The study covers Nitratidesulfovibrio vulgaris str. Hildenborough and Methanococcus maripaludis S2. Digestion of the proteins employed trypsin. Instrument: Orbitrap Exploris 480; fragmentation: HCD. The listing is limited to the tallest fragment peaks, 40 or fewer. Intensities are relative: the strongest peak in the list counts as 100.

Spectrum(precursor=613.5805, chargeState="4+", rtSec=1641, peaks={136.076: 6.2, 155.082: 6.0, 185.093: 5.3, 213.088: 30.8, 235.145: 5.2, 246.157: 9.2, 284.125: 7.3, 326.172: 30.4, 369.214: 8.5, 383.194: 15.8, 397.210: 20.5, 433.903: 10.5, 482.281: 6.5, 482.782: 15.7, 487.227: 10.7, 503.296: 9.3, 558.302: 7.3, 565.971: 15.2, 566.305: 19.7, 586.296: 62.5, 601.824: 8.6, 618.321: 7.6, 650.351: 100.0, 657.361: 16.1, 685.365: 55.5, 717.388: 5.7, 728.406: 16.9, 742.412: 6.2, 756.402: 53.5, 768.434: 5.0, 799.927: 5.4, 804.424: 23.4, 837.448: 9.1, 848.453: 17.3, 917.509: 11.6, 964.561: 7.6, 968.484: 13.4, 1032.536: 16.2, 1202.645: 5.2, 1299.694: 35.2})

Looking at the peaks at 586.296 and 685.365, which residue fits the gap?
The spacing of 99.069 matches valine (V), whose residue mass is 99.068.

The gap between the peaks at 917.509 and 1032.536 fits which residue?
That is a gap of 115.027, so it matches aspartate (D) (residue mass 115.027).

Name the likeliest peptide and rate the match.
SRGDAVVAPDLAPGIDISVDKEAR
Conf.: 0.99

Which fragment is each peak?
155.082 [internal PG], 185.093 [internal PD-CO], 213.088 [internal PD], 246.157 [y2], 284.125 [internal APD], 326.172 [internal PDL], 383.194 [internal VAPD], 397.210 [internal APDL], 433.903 [y12³⁺], 487.227 [b5], 503.296 [y4], 558.302 [a6], 565.971 [y16³⁺], 566.305 [y16³⁺ isotope], 586.296 [b6], 601.824 [y11²⁺], 618.321 [y5], 650.351 [y12²⁺], 685.365 [b7], 717.388 [y6], 728.406 [a8], 742.412 [y14²⁺], 756.402 [b8], 799.927 [y15²⁺], 804.424 [y7], 848.453 [y16²⁺], 917.509 [y8], 968.484 [b10], 1032.536 [y9], 1202.645 [y11], 1299.694 [y12]